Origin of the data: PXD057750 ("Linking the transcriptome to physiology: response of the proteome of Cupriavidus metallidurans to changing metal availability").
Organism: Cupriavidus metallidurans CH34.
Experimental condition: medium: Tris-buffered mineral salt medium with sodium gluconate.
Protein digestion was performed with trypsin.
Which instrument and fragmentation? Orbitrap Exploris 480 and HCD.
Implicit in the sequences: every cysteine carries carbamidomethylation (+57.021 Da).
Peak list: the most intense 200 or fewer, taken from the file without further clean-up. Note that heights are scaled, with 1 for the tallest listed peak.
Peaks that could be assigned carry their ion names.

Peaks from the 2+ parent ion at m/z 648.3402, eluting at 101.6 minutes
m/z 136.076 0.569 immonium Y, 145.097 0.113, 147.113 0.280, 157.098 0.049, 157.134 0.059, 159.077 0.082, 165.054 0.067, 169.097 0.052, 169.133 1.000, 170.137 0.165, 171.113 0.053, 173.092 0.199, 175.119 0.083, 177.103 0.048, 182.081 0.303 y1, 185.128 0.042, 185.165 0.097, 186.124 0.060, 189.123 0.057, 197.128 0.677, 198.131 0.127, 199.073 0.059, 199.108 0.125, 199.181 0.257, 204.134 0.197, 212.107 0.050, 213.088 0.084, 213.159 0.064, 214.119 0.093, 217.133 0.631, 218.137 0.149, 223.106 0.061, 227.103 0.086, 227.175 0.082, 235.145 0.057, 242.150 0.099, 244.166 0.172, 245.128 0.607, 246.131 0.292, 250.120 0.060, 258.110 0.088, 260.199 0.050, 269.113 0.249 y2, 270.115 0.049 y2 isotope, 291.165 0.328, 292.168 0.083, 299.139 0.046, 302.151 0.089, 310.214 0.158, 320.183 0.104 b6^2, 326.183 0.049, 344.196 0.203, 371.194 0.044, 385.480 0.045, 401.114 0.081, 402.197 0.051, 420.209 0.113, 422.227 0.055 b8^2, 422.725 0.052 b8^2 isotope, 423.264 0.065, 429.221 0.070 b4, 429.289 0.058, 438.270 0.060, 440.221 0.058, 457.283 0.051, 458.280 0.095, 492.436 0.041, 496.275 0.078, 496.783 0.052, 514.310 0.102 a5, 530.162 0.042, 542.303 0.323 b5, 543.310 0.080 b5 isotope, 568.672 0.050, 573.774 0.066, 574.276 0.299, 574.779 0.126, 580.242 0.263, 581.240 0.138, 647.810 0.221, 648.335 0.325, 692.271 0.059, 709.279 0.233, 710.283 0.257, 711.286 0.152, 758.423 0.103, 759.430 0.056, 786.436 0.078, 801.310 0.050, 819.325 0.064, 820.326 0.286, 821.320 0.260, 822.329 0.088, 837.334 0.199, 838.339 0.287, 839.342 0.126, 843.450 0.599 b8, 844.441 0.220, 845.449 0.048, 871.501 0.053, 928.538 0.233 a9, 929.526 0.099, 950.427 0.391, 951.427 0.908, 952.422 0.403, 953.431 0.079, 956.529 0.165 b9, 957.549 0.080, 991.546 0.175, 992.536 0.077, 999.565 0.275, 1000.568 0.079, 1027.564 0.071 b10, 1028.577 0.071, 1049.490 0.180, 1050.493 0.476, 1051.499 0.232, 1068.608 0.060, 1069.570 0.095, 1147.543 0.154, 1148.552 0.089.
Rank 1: RANSLPFGLASY (99%)
PTMs: none
Elemental formula: C59H90N16O17
Theoretical neutral mass: 1294.6670 Da
Error: -0.9 ppm
Explained intensity: 15%
Cleavages seen: 7 of 11
Protein: Succinate-semialdehyde dehydrogenase (gabD, Q1LG97)
Protein positions: 400-411
Species: Cupriavidus metallidurans
Cleavage: one end was not made by the enzyme